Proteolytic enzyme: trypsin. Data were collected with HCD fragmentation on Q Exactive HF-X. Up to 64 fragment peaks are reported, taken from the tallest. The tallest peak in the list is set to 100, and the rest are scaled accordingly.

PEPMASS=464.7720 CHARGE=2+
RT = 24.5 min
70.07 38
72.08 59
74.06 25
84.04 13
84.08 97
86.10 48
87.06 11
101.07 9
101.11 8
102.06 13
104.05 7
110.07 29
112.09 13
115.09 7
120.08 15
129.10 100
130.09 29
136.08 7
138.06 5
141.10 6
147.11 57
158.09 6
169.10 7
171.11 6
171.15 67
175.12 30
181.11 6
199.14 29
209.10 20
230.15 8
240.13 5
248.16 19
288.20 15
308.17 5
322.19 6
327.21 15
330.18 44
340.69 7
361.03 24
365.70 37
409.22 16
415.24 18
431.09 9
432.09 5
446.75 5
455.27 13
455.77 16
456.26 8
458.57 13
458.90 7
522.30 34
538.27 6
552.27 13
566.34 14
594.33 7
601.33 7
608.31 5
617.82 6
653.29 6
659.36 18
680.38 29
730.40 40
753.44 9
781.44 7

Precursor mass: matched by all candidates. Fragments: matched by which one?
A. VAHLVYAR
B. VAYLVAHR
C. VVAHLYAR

Answer: C

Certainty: 99%
Labelled peaks:
72.08 imm(V)
86.10 imm(L/I)
110.07 imm(H)
112.09 imm(R-NH3)
136.08 imm(Y)
158.09 y1-NH3
171.11 int VA
171.15 a2
175.12 y1
181.11 int AH-CO
199.14 b2
209.10 int AH
308.17 int VAH
322.19 int AHL
330.18 y5++
365.70 y6++
409.22 y3
415.24 y7++
455.77 precursor-H2O++
456.26 precursor-NH3++
522.30 y4
659.36 y5
730.40 y6